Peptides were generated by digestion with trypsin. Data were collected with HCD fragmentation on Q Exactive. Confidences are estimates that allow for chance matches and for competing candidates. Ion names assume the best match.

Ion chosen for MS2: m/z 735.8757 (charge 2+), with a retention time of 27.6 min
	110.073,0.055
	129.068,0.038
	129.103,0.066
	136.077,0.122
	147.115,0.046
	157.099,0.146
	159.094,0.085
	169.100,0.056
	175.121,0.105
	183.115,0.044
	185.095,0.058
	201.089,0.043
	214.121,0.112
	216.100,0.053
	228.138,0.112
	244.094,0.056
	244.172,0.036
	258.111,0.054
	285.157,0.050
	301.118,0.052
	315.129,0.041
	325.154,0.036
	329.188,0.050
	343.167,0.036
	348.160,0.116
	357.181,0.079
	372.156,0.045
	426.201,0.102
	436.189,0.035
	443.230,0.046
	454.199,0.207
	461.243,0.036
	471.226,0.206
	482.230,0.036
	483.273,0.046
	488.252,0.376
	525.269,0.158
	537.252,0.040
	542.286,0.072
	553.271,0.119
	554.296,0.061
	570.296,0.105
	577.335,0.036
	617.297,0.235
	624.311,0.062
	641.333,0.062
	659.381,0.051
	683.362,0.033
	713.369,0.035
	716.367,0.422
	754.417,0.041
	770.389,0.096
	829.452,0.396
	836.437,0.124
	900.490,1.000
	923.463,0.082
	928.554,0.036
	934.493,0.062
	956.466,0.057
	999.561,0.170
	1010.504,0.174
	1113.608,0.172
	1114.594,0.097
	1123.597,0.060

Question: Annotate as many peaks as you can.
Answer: 136.077 is immonium Y; 157.099 is a2; 175.121 is y1; 185.095 is b2; 348.160 is b3; 443.230 is b4-H2O; 461.243 is b4; 553.271 is y4; 617.297 is b6-H2O; 683.362 is y12-H2O++; 836.437 is y7; 923.463 is y8; 1010.504 is y9; 1123.597 is y10

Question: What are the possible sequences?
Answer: SPYLSSPVSSYQR (confidence 99%)

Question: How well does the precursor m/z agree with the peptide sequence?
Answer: theoretical_mz=735.8648; error=+14.8 ppm.

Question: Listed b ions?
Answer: b2, b3 and b4.